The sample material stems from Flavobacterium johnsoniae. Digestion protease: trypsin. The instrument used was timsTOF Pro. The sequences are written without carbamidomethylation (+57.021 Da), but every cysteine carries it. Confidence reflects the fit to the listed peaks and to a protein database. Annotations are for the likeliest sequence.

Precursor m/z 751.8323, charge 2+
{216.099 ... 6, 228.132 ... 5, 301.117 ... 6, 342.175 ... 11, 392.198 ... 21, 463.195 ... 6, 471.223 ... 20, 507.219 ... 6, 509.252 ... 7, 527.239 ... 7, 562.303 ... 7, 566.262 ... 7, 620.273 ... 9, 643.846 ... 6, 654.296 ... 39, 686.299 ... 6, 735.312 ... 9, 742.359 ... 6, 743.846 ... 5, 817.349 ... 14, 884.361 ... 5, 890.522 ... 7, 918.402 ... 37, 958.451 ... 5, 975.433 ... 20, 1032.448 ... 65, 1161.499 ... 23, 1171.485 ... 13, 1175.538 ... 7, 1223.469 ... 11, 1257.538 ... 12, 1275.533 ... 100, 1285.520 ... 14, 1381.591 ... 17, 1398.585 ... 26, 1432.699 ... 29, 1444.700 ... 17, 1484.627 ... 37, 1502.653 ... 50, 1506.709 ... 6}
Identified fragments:
ion	m/z
y3 +NMK	392.198
y4 +D	507.219
y5 +F	654.296
y6 +Y	817.349
y7 +T	918.402
y8 +G	975.433
y9 +G	1032.448
y10 +E	1161.499
y11 +N	1275.533
b2 +NI	228.132
b3 +N	342.175
b4 +E	471.223
b7 +GGT	686.299
y11-H2O	1257.538
p	1502.653
internal-GGT	216.099
internal-NEG	301.117
Leading candidate: NINEGGTYFDNMK
Confidence: confident, 99%
Mods: none | Formula: C64H95N17O23S | Precursor error: -0.5 ppm | Cleavages seen: 9 of 12 | Protein match: PgPepO oligopeptidase peptidase family M13 (Fjoh_0959, A5FLC8) | Species: Flavobacterium johnsoniae | Measured neutral mass: 1501.650 Da | Stretches of unproven order: N1-I2, N11-K13